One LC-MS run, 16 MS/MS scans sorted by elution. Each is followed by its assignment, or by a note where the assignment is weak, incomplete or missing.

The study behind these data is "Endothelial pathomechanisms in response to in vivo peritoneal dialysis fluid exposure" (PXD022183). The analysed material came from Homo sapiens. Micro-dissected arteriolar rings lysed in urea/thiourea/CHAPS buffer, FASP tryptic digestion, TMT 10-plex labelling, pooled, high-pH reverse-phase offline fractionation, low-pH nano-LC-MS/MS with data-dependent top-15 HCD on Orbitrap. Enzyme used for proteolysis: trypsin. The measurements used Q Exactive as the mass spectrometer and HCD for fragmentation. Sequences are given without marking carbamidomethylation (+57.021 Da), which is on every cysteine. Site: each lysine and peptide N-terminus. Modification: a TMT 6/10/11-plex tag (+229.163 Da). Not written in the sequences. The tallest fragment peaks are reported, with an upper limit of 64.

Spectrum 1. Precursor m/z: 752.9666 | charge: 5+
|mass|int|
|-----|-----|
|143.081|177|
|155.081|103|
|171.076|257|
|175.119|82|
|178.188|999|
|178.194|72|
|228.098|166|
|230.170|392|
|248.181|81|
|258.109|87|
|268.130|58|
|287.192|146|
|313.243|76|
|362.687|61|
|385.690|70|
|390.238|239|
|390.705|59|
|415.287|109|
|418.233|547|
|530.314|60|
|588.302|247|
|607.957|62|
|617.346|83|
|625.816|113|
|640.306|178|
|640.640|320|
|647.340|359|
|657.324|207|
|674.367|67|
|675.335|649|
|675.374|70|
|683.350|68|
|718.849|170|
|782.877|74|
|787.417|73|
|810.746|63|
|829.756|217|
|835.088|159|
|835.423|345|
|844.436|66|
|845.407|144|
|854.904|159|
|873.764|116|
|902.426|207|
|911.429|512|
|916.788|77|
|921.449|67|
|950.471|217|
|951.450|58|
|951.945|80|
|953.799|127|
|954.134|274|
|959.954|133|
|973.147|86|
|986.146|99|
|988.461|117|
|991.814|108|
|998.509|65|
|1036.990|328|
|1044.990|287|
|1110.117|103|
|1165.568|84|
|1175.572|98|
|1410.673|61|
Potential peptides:
1. GMP(ox)GSP(ox)GGPGSDGKP(ox)GPP(ox)GSQGESGRP(ox)GPP(ox)GPSGPR (very low, 35%)
2. GMP(ox)GSP(ox)GGP(ox)GSDGKPGPP(ox)GSQGESGRP(ox)GPP(ox)GPSGPR (very low, 30%)
3. something unlisted (very low, 35%)
Neutral mass: 3759.797 Da
Fragment ions, taking the likeliest candidate: y1 (175.119), y7 (683.350), y8 2+ (390.705), y10 (950.471), y13 2+ (625.816), y15 2+ (718.849), y16 2+ (782.877), y18 2+ (854.904), y19 2+ (911.429), y19 3+ (607.957), y20 2+ (959.954), y20 3+ (640.306), y21 2+ (988.461), y22 2+ (1044.990), y24 3+ (835.088), y27 3+ (921.449), y28 3+ (953.799), y30 3+ (991.814), b1 (287.192), b2 (418.233), b4 (588.302), b5 (675.335), b7 (845.407), b8 (902.426), y20-NH3 2+ (951.450), b5-H2O (657.324), a2 (390.238), a5 (647.340), P(ox)G-CO internal (143.081), GP internal (155.081), P(ox)G internal (171.076), P(ox)GG internal (228.098), P(ox)GS internal (258.109), P(ox)GP internal (268.130), GK internal (415.287), DGK internal (530.314), SDGK internal (617.346), cleaved tag (230.170), y20 3+ M+1 (640.640), y24 3+ M+1 (835.423), y20-NH3 2+ M+1 (951.945), y28 3+ M+1 (954.134)

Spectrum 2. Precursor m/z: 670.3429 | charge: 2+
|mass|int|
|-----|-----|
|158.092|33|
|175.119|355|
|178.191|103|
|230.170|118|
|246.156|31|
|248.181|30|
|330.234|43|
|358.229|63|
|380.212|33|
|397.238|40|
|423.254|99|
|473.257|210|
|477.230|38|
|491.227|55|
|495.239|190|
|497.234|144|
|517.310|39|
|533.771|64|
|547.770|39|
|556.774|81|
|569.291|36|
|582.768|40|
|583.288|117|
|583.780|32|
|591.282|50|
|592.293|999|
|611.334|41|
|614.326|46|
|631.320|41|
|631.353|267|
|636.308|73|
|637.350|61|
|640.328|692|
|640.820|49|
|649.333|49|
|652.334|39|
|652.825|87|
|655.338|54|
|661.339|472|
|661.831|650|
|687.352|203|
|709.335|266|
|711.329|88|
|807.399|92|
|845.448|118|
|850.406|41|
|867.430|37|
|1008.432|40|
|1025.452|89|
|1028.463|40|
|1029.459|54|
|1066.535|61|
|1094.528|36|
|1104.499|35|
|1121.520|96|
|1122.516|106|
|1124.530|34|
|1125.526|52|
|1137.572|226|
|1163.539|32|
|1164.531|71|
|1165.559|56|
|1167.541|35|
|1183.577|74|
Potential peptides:
1. QDVDNASLAR, carrying a sodium ion in place of a proton (+21.982 Da) at an undetermined site (high, 90%)
Neutral mass: 1338.671 Da
Fragment ions: y1 (175.119), y2 (246.156), y5 (517.310), y6 (631.353), y8 (867.430), b1 (358.229), b2 (473.257), b4 (709.335), b8 (1094.528), b9 (1165.559), y1-NH3 (158.092), y6-NH3 (614.326), y8-NH3 (850.406), a1 (330.234), a8 (1066.535), a9 (1137.572), p-H2O 2+ (661.339), p-NH3 2+ (661.831), cleaved tag (230.170)

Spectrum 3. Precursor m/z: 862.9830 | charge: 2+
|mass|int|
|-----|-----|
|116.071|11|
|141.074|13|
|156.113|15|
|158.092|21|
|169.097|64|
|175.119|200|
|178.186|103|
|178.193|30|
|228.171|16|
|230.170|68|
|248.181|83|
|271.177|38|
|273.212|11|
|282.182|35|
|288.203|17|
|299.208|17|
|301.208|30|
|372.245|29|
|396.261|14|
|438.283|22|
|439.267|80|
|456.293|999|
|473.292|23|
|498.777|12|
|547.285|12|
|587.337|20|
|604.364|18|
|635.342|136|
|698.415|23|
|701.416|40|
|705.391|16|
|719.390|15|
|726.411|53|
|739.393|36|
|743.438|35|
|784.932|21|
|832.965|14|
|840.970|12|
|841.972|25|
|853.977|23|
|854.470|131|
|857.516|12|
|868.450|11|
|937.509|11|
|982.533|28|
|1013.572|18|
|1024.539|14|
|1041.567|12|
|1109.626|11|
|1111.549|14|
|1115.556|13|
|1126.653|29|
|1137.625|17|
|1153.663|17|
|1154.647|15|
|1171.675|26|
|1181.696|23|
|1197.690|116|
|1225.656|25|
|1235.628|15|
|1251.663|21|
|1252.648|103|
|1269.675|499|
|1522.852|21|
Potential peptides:
1. AATNRPNSIDPALR (very high, 99%)
Neutral mass: 1723.951 Da
Fragment ions: y1 (175.119), y2 (288.203), y4 (456.293), y9 (982.533), b1 (301.208), b2 (372.245), b3 (473.292), b4 (587.337), b5 (743.438), b8 (1041.567), b9 (1154.647), b10 (1269.675), b10 2+ (635.342), b12 2+ (719.390), y1-NH3 (158.092), y2-NH3 (271.177), y4-H2O (438.283), y4-NH3 (439.267), y8-NH3 (868.450), b5-NH3 (726.411), b7-NH3 (937.509), b8-NH3 (1024.539), b9-NH3 (1137.625), b10-H2O (1251.663), b10-NH3 (1252.648), a1 (273.212), a8 (1013.572), a9 (1126.653), p-H2O 2+ (853.977), p-NH3 2+ (854.470), PA internal (169.097), PAL internal (282.182), cleaved tag (230.170)

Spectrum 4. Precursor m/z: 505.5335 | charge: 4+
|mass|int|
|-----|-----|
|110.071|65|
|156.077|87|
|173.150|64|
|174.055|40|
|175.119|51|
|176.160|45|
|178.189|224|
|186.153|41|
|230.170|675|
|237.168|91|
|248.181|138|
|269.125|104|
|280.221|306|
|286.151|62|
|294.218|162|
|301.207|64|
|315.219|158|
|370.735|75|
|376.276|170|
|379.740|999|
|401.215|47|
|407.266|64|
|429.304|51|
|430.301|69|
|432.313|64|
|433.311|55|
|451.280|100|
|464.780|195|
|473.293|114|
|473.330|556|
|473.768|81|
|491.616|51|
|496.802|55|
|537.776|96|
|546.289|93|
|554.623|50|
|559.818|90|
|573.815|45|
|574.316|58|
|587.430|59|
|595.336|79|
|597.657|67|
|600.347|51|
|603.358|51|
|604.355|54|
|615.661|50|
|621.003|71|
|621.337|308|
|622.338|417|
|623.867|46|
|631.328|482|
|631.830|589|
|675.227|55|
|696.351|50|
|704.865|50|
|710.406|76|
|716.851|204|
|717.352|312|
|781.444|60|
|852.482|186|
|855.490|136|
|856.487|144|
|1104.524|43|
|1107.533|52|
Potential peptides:
1. KPEDW(diox)DERPK (high, 90%)
Neutral mass: 2018.105 Da
Fragment ions: y1 (376.276), y2 (473.330), y2 2+ (237.168), y3 2+ (315.219), y4 2+ (379.740), y6 2+ (546.289), y9 2+ (716.851), b1 (587.430), b1 2+ (294.218), b3 2+ (407.266), b4 2+ (464.780), b5 2+ (573.815), b6 2+ (631.328), y4-H2O 2+ (370.735), y5-H2O (855.490), y6-NH3 2+ (537.776), ER internal (286.151), PEDW(diox)D internal (675.227), cleaved tag (230.170), b5 2+ M+1 (574.316), b6 2+ M+1 (631.830), y9 2+ M+1 (717.352), y5-H2O M+1 (856.487)

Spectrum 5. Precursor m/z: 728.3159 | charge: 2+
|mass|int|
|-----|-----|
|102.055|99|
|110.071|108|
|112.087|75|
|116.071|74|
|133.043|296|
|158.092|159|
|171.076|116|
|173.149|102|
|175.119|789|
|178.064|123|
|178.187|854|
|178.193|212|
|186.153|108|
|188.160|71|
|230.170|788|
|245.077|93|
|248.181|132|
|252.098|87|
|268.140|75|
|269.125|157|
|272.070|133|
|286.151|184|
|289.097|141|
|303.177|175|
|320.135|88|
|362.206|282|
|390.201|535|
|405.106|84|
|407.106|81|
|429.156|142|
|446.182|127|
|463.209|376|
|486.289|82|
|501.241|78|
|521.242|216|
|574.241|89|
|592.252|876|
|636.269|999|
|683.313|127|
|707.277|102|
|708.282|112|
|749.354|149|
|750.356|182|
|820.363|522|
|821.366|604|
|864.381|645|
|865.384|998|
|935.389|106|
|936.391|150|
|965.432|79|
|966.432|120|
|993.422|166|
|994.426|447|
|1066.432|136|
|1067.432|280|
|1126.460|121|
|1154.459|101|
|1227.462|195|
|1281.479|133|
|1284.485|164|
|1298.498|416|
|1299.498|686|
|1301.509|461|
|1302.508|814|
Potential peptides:
1. CMDIDECQR (very high, 99%)
Neutral mass: 1454.617 Da
Fragment ions: y1 (175.119), y2 (303.177), y3 (463.209), y4 (592.252), y5 (707.277), y6 (820.363), y7 (935.389), y8 (1066.432), b1 (390.201), b2 (521.242), b3 (636.269), b4 (749.354), b5 (864.381), b6 (993.422), y1-NH3 (158.092), y2-NH3 (286.151), y3-NH3 (446.182), y4-H2O (574.241), a1 (362.206), a6 (965.432), DEC internal (405.106), immonium E (102.055), immonium R-NH3 (112.087), immonium C(cam) (133.043), cleaved tag (230.170)

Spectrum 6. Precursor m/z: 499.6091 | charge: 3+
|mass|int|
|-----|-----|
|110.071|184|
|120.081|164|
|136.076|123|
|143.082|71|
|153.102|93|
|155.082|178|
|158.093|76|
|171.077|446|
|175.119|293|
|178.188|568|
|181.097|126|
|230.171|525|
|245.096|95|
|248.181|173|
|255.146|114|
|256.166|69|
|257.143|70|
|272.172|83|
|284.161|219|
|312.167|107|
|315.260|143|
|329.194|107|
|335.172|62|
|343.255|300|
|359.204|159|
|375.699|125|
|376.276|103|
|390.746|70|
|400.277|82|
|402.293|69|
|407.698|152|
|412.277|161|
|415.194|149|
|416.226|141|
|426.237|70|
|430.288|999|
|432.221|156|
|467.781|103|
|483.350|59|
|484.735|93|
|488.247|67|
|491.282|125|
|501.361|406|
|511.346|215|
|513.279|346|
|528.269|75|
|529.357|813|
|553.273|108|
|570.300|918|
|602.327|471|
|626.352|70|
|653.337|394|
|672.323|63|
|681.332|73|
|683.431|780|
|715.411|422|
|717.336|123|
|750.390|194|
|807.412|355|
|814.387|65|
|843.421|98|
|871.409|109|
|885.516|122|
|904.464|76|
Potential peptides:
1. ISVPGPM(ox)GPSGPR (high, 95%)
Neutral mass: 1495.805 Da
Fragment ions: y1 (175.119), y2 (272.172), y3 (329.194), y4 (416.226), y5 (513.279), y5 2+ (257.143), y6 (570.300), y7 (717.336), y8 (814.387), y8 2+ (407.698), y9 (871.409), y10 2+ (484.735), b1 (343.255), b2 (430.288), b3 (529.357), b5 (683.431), y1-NH3 (158.093), y2-NH3 (255.146), y3-NH3 (312.167), y6-NH3 (553.273), y7-CH4SO (653.337), y8-CH4SO (750.390), y8-CH4SO 2+ (375.699), y9-CH4SO (807.412), y10-CH4SO (904.464), b2-H2O (412.277), b3-H2O (511.346), a1 (315.260), a2 (402.293), a3 (501.361), PG internal (155.082), PM(ox) internal (245.096), SVP internal (284.161), cleaved tag (230.171)

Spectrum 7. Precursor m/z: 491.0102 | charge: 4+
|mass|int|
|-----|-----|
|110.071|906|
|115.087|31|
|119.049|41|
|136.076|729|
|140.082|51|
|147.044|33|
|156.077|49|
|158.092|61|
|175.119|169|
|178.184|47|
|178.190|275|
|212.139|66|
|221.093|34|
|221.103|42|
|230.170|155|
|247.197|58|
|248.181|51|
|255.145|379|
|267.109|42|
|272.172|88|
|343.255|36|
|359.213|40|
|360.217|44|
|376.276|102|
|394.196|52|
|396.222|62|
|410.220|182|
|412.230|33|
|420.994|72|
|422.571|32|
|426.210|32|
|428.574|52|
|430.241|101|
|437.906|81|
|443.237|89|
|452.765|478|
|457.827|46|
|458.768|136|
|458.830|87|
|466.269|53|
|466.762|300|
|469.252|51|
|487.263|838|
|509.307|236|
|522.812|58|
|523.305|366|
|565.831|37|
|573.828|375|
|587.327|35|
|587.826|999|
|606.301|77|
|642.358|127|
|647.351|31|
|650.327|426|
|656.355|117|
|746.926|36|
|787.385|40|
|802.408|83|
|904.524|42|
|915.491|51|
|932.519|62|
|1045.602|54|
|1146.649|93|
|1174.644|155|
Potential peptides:
1. W(kyn)RENLLEHYGGTPR (high, 85%)
2. something unlisted (very low, 15%)
Neutral mass: 1960.012 Da
Fragment ions: y1 (175.119), y2 (272.172), y4 (430.241), y5 (487.263), y6 (650.327), y7 (787.385), y7 2+ (394.196), b4 2+ (410.220), b5 (932.519), b5 2+ (466.762), b6 (1045.602), b6 2+ (523.305), b7 (1174.644), b7 2+ (587.826), b8 2+ (656.355), b8 3+ (437.906), y1-NH3 (158.092), y2-NH3 (255.145), y4-H2O (412.230), y5-H2O (469.252), b4-NH3 (802.408), b5-NH3 (915.491), b8-H2O 2+ (647.351), a5 (904.524), a7 (1146.649), YG internal (221.093), EH internal (267.109), immonium H (110.071), immonium Y (136.076), cleaved tag (230.170)

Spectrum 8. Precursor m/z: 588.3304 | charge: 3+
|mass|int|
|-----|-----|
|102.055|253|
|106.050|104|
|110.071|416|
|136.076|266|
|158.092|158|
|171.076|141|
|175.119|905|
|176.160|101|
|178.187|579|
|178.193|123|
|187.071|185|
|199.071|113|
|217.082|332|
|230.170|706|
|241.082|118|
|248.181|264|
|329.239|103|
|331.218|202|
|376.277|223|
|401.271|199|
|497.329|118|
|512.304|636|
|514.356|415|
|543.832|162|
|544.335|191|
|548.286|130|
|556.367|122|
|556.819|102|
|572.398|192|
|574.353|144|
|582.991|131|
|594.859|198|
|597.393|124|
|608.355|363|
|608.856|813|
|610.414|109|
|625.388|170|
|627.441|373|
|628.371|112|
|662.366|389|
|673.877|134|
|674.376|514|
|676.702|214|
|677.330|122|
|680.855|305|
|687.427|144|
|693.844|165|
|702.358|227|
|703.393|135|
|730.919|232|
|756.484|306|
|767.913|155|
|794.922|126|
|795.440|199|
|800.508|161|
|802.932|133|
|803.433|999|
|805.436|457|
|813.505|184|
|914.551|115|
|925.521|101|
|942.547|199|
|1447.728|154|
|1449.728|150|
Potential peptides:
1. EKLQEEMLQ(deam)R (low, 40%)
2. something unlisted (low, 60%)
Neutral mass: 1761.969 Da
Fragment ions: y1 (175.119), y4 (548.286), y5 (677.330), b5 2+ (543.832), b6 2+ (608.355), b7 2+ (673.877), y1-NH3 (158.092), a1 (331.218), immonium E (102.055), cleaved tag (230.170), b5 2+ M+1 (544.335)

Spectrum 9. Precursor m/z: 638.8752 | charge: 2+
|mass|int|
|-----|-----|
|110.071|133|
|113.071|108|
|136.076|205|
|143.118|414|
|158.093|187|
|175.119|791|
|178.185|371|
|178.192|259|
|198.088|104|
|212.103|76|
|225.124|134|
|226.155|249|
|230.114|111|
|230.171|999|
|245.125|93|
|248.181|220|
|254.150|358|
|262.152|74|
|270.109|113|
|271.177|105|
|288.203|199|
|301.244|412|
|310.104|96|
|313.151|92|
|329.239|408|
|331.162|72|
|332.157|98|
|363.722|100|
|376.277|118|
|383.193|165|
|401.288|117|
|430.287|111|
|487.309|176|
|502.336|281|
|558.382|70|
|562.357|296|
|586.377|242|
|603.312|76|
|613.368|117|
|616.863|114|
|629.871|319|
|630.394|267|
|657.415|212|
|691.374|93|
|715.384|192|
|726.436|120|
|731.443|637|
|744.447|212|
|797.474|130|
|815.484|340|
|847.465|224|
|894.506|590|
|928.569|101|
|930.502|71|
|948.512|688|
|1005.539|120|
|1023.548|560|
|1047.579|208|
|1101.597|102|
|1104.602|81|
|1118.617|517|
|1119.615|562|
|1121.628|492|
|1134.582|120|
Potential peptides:
1. VTGVASALSSR (very high, 99%)
Neutral mass: 1275.736 Da
Fragment ions: y1 (175.119), y2 (262.152), y7 (691.374), y9 (847.465), y10 (948.512), b1 (329.239), b2 (430.287), b3 (487.309), b4 (586.377), b5 (657.415), b6 (744.447), b7 (815.484), b8 (928.569), y1-NH3 (158.093), y2-NH3 (245.125), y3-NH3 (332.157), y6-NH3 (603.312), y10-H2O (930.502), b6-H2O (726.436), b7-H2O (797.474), a1 (301.244), a4 (558.382), p-H2O 2+ (629.871), ASA-H2O internal (212.103), ASA internal (230.114), cleaved tag (230.171)

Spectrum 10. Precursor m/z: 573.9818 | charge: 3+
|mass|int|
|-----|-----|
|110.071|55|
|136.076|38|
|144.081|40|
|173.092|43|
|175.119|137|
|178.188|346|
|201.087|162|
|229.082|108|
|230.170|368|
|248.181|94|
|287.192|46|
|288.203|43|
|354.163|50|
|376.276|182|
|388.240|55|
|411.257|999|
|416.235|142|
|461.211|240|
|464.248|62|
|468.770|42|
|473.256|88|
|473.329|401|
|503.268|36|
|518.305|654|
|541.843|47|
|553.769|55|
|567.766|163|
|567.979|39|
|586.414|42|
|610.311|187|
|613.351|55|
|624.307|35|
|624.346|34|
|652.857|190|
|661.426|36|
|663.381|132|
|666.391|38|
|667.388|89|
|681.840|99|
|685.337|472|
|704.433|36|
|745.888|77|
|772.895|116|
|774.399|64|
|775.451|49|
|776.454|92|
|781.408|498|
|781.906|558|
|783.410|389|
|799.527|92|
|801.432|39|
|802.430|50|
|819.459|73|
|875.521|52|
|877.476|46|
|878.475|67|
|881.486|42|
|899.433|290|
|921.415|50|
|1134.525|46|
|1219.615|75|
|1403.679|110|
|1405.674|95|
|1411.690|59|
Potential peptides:
1. GEGPDVDVNLPK with a sodium ion in place of a proton (+21.982 Da); the site is not settled (high, 90%)
Neutral mass: 1718.924 Da
Fragment ions: y1 (376.276), y2 (473.329), y3 (586.414), y5 (799.527), y6 2+ (468.770), y7 2+ (518.305), y9 2+ (624.346), y10 2+ (652.857), b1 (287.192), b2 (416.235), b3 (473.256), b5 (685.337), b7 (921.415), b9 (1134.525), a2 (388.240), p-H2O 3+ (567.979), cleaved tag (230.170)

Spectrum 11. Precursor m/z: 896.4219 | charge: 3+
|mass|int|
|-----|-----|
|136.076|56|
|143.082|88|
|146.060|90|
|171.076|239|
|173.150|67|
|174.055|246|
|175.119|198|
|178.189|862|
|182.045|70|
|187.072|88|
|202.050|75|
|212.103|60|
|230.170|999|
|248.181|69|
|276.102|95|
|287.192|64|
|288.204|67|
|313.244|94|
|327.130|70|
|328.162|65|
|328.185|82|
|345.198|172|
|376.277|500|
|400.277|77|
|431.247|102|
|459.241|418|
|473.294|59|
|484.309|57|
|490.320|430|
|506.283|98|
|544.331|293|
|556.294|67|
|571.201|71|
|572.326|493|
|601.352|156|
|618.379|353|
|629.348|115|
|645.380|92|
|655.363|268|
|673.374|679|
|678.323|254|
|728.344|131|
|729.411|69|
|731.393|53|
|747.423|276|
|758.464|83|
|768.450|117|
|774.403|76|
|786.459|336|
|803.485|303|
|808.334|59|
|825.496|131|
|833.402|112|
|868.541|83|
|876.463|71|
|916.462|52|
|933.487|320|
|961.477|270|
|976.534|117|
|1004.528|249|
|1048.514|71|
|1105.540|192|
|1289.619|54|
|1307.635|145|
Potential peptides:
1. DNLTLW(diox)TSDM(ox)QGDGEEQNK (high, 90%)
Neutral mass: 2686.244 Da
Fragment ions: y1 (376.277), y2 (490.320), y3 (618.379), y4 (747.423), y5 (876.463), y6 (933.487), y7 (1048.514), y8 (1105.540), b1 (345.198), b2 (459.241), b3 (572.326), b4 (673.374), b5 (786.459), b6 (1004.528), b9 (1307.635), y2-NH3 (473.294), y3-NH3 (601.352), y4-H2O (729.411), y6-NH3 (916.462), b4-H2O (655.363), b5-H2O (768.450), b9-H2O (1289.619), a2 (431.247), a3 (544.331), a4 (645.380), a5 (758.464), a6 (976.534), GE internal (187.072), M(ox)Q internal (276.102), cleaved tag (230.170)

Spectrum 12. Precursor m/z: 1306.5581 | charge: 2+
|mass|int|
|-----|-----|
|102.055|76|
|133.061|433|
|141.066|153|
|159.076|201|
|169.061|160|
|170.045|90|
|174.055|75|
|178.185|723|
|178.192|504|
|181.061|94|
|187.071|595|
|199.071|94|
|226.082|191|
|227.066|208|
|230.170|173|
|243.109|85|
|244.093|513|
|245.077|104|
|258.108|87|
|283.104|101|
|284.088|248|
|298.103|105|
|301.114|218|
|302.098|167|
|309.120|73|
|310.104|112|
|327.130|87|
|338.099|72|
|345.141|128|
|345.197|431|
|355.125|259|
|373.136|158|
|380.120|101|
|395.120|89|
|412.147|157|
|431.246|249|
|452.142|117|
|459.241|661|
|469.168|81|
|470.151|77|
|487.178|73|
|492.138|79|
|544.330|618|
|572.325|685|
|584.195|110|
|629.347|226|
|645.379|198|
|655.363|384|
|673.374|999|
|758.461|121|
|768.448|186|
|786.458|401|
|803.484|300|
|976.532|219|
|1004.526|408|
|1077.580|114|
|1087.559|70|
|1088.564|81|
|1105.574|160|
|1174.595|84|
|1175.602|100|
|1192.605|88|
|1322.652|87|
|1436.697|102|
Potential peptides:
1. DNLTLW(diox)TSENQGDEGDAGEGEN (low, 40%)
2. something unlisted (low, 60%)
Neutral mass: 2611.102 Da
Fragment ions: y1 (133.061), b1 (345.197), b2 (459.241), b3 (572.325), b4 (673.374), b5 (786.458), b6 (1004.526), b7 (1105.574), b8 (1192.605), y2-H2O (244.093), y2-NH3 (245.077), y3-H2O (301.114), y3-NH3 (302.098), y5-H2O (487.178), b4-H2O (655.363), b5-H2O (768.448), b7-H2O (1087.559), b8-H2O (1174.595), a2 (431.246), a3 (544.330), a4 (645.379), a5 (758.461), a6 (976.532), a7 (1077.580), EG-CO internal (159.076), EG-H2O internal (169.061), EG internal (187.071), NQ internal (243.109), AGE internal (258.108), EGDA internal (373.136), immonium E (102.055), cleaved tag (230.170), b7-H2O M+1 (1088.564), b8-H2O M+1 (1175.602)

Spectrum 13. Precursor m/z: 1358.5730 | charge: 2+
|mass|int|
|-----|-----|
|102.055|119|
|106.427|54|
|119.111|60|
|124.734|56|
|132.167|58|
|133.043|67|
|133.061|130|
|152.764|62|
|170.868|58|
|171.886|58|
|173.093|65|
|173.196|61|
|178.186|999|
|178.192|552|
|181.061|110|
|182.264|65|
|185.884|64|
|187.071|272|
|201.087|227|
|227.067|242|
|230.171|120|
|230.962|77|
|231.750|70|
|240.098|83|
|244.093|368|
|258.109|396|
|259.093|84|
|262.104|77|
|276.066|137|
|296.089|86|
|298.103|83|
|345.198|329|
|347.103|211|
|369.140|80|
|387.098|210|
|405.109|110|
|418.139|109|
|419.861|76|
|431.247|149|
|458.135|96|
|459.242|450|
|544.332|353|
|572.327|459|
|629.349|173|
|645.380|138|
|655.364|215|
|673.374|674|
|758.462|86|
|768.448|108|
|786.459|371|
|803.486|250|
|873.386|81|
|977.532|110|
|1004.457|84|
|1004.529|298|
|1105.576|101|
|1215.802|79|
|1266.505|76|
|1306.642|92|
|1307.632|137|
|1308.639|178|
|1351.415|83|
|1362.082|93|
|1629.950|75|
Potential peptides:
1. DNLTLW(diox)TSDSAGEECDAAEGAEN (low, 40%)
2. something unlisted (low, 60%)
Neutral mass: 2715.131 Da
Fragment ions: y1 (133.061), y2 (262.104), b1 (345.198), b2 (459.242), b3 (572.327), b4 (673.374), b5 (786.459), b6 (1004.529), b7 (1105.576), b9 (1307.632), y2-H2O (244.093), b4-H2O (655.364), b5-H2O (768.448), a2 (431.247), a3 (544.332), a4 (645.380), a5 (758.462), AGE-H2O internal (240.098), AGE internal (258.109), CDA internal (347.103), ECD-H2O internal (387.098), ECD internal (405.109), CDAA internal (418.139), immonium E (102.055), immonium C(cam) (133.043), cleaved tag (230.171), b9 M+1 (1308.639)

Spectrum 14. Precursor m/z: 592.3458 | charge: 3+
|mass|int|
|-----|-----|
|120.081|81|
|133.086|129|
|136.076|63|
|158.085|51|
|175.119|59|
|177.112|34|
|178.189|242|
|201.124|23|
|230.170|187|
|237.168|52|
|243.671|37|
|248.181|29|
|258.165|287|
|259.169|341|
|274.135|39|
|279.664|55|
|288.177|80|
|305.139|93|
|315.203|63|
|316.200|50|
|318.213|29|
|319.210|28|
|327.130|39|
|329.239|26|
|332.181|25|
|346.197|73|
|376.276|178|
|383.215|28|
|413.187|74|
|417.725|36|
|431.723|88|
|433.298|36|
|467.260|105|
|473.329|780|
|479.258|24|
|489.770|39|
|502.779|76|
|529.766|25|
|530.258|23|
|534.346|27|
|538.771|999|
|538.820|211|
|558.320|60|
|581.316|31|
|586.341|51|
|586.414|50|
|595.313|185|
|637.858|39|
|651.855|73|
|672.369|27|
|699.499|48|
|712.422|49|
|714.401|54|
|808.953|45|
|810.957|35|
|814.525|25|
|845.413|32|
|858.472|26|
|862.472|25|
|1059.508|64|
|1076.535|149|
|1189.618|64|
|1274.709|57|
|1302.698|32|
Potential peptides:
1. GRDW(kyn)NVDLIPK (high, 90%)
Neutral mass: 1774.016 Da
Fragment ions: y1 (376.276), y2 (473.329), y2 2+ (237.168), y3 (586.414), y4 (699.499), y5 (814.525), b3 (558.320), b3 2+ (279.664), b5 2+ (431.723), b7 (1076.535), b7 2+ (538.771), b8 (1189.618), b8 2+ (595.313), b9 (1302.698), b9 2+ (651.855), b5-NH3 (845.413), b7-NH3 (1059.508), b7-H2O 2+ (529.766), b7-NH3 2+ (530.258), a9 (1274.709), p-H2O 3+ (586.341), cleaved tag (230.170)

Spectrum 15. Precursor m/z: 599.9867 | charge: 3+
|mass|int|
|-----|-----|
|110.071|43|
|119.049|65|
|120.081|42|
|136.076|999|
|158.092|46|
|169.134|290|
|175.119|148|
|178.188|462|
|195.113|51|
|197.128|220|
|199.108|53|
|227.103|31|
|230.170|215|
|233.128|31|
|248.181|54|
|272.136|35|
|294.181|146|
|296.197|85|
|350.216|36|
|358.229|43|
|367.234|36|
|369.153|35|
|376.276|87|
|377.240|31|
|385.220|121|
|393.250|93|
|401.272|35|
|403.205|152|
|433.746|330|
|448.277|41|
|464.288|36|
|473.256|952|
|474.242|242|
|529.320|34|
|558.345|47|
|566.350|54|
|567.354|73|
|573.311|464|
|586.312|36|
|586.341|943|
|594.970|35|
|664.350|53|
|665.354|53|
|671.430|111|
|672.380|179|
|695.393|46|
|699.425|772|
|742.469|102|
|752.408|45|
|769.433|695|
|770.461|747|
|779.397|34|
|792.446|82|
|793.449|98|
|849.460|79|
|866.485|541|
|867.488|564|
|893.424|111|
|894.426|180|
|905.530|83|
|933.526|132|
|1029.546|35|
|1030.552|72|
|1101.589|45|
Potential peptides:
1. FASENDLPEW(kyn)K (low, 40%)
2. something unlisted (low, 60%)
Neutral mass: 1796.938 Da
Fragment ions: y1 (376.276), y2 (566.350), y3 (695.393), y4 (792.446), y5 (905.530), b1 (377.240), b2 (448.277), b4 (664.350), b6 (893.424), immonium F (120.081), cleaved tag (230.170)

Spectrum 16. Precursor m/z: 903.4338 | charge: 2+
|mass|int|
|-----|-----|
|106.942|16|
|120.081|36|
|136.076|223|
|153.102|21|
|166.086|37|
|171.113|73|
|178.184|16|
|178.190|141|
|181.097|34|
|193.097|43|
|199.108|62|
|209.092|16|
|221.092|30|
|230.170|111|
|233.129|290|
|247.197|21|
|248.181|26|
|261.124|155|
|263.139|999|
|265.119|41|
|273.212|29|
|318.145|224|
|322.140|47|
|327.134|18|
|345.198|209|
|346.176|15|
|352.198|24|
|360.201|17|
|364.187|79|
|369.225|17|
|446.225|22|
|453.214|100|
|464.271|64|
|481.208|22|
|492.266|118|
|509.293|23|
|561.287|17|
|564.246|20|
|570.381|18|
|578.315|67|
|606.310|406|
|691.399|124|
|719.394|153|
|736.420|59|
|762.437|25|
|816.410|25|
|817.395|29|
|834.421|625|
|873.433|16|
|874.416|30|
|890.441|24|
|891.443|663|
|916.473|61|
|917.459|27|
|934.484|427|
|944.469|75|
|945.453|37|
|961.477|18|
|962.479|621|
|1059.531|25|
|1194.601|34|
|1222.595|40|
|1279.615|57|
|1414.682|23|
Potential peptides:
1. DFNLDGAPYGYTPF (very high, 99%)
Neutral mass: 1804.853 Da
Fragment ions: y1 (166.086), y2 (263.139), y3 (364.187), b1 (345.198), b2 (492.266), b3 (606.310), b4 (719.394), b5 (834.421), b6 (891.443), b7 (962.479), b8 (1059.531), b9 (1222.595), b10 (1279.615), y3-H2O (346.176), b5-H2O (816.410), b5-NH3 (817.395), b6-H2O (873.433), b6-NH3 (874.416), b7-H2O (944.469), b7-NH3 (945.453), a2 (464.271), a3 (578.315), a4 (691.399), a7 (934.484), a9 (1194.601), TP-CO internal (171.113), TP-H2O internal (181.097), YG-CO internal (193.097), TP internal (199.108), YG internal (221.092), PY-CO internal (233.129), PY internal (261.124), YT internal (265.119), PYG internal (318.145), GYT internal (322.140), PYGY internal (481.208), immonium F (120.081), immonium Y (136.076), cleaved tag (230.170)